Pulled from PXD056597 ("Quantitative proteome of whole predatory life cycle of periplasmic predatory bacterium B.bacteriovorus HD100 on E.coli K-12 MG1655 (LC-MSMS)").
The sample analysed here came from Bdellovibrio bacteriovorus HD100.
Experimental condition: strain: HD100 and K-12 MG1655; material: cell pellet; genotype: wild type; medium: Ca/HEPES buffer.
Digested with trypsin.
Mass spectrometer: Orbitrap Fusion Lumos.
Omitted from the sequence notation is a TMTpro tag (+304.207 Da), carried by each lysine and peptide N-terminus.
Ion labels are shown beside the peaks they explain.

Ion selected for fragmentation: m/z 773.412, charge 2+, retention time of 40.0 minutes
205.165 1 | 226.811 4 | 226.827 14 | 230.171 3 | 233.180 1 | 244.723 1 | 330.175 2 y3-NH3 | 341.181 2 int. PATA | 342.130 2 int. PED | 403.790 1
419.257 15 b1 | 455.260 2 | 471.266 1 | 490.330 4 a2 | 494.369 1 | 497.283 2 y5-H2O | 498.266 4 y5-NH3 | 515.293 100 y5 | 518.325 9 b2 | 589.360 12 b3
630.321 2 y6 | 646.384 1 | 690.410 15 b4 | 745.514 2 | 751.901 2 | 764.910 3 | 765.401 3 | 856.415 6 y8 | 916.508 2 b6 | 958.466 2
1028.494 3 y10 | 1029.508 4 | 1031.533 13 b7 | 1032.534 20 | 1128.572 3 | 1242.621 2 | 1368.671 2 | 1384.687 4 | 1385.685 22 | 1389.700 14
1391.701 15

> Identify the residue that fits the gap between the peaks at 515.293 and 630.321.
Observed difference: 115.028. Matching residue: aspartate (D). Residue mass: 115.027.

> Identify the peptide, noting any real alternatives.
NVATPEDPATAR
Estimated confidence: confident, 99%
Alternative assignments: none found

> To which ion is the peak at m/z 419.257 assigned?
At m/z 419.257: b1, corresponding to the first residue (N), charge 1+.

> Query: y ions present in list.
y5, y6, y8 and y10.

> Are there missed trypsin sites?
No site was missed.